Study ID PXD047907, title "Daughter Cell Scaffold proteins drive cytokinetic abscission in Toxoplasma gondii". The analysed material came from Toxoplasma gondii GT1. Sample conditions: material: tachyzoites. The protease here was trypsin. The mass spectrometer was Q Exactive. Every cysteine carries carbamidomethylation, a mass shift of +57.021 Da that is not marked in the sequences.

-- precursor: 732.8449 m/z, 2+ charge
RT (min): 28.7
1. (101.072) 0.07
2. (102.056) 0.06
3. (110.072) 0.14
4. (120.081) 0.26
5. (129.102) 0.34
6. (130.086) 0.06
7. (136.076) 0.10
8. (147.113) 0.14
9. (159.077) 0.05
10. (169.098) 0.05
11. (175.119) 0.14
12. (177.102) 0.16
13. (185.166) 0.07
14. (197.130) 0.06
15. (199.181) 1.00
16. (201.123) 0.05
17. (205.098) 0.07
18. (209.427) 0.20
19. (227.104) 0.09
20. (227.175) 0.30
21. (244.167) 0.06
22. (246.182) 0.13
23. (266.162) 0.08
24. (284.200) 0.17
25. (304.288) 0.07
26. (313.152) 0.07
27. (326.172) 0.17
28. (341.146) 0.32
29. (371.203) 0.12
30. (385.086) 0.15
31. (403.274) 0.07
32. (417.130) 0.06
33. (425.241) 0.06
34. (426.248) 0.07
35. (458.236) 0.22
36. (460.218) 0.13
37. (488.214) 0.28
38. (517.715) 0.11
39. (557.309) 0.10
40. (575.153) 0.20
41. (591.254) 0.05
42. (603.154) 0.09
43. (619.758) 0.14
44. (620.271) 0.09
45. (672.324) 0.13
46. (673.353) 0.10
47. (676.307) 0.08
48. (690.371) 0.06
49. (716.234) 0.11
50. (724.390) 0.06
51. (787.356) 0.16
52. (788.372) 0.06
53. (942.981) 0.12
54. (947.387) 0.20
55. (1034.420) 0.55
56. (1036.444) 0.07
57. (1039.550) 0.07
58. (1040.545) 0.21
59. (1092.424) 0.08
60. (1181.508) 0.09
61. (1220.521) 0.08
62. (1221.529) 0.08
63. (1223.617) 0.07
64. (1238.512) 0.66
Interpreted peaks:
  147.113 y1
  371.203 y3
  458.236 y4
  557.309 y5
  672.324 y6
  787.356 y7
  947.387 y8
  1034.420 y9
  517.715 y9(2+)
  591.254 y10(2+)
  1238.512 y11
  619.758 y11(2+)
  676.307 y12(2+)
  227.175 b2
  284.200 b3
  1181.508 b11
  129.102 y1-H2O
  130.086 y1-NH3
  266.162 y2-H2O
  199.181 a2
  177.102 internal GF-CO
  205.098 internal GF
  110.072 imm(H)
  120.081 imm(F)
Leading candidate: LIGFSCDDVSSHK
Estimated confidence: near certain
PTMs: only the fixed ones
Chemical formula: C62H97N17O22S
Error: +2.6 ppm
Matched intensity: 57%
Bond coverage: 12 of 12
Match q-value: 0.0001
Organism: Toxoplasma gondii
Measured neutral mass: 1463.675 Da
Residues the ladder does not order: none